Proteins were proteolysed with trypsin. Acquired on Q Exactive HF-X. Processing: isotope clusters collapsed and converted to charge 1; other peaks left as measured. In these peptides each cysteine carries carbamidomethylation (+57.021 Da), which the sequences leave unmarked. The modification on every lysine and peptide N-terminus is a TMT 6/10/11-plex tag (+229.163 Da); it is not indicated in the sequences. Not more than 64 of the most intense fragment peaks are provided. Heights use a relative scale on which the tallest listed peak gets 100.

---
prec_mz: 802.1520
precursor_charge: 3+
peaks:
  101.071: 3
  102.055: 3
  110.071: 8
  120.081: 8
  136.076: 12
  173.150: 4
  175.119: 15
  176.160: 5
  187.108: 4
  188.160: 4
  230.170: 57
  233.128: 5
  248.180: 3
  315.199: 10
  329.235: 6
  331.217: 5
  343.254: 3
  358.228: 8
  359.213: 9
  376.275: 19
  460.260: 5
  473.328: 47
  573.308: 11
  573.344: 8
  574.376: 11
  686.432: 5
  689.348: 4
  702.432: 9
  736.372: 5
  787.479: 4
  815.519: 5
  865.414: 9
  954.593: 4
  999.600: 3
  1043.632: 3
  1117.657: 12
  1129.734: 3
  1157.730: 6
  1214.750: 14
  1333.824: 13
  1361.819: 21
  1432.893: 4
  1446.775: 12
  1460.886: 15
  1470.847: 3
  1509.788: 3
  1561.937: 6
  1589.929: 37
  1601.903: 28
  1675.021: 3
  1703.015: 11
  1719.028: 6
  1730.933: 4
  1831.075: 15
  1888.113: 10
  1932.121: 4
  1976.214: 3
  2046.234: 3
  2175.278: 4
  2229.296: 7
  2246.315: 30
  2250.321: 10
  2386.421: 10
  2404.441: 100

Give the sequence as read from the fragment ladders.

Precursor m/z = 802.1520, charge = 3+, neutral mass = 2403.434 Da.

y series, C-terminal end first, starting from the mass of water plus a proton (19.018):
y1 376.275: +357.257 = K(+229.16)
y2 473.328: +97.053 = P
y3 574.376: +101.048 = T
y4 702.432: +128.056 = Q
y5 815.519: +113.087 = L/I
y7 1043.632: +228.113 = a gap that fits D + L/I, or E + V, or M + P (order open)
y 1719.028: +675.396 = a gap (residues unknown)
y 2046.234: +327.206 = a gap (residues unknown)
How far from the last y ion to MH+? 358.21 = E with the terminal +229.16

b-ion ladder, read starting at the N-terminus, from a single proton (1.007):
b1 359.213: +358.206 = E with the terminal +229.16
b2 460.260: +101.047 = T
b3 573.344: +113.084 = L/I
b4 686.432: +113.088 = L/I
b6 1157.730: +471.298 = a gap that fits K(+229.16) + N (order open)
b7 1214.750: +57.020 = G
b8 1361.819: +147.069 = F
b9 1460.886: +99.067 = V
b10 1589.929: +129.043 = E
b11 1703.015: +113.086 = L/I
b12 1831.075: +128.060 = Q
b13 1932.121: +101.046 = T
Delta mass, final b ion to full peptide (MH+ minus water): 454.31 = a gap that fits K(+229.16) + P (order open)

The steps fix ETLL(471.298 Da)GFVELQTPK, where a mass stands for residues that they leave open. L = Leu or Ile.

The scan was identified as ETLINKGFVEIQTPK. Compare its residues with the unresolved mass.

471.298 = NK[TMT6plex] (calculated 471.301)
Calculated mass 2403.435 Da; observed 2403.434 Da.

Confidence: 99%
Peak identities:
101.071 Imm-Q
102.055 Imm-E
120.081 Imm-F
230.170 intact tag
331.217 a1+
359.213 b1+
376.275 y1+
460.260 b2+
473.328 y2+
573.344 b3+
574.376 y3+
686.432 b4+
702.432 y4+
815.519 y5+
1043.632 y7+
1129.734 a6+
1157.730 b6+
1214.750 b7+
1333.824 a8+
1361.819 b8+
1432.893 a9+
1460.886 b9+
1561.937 a10+
1589.929 b10+
1675.021 a11+
1703.015 b11+
1719.028 y11+
1831.075 b12+
1932.121 b13+
2046.234 y14+
2404.441 precursor+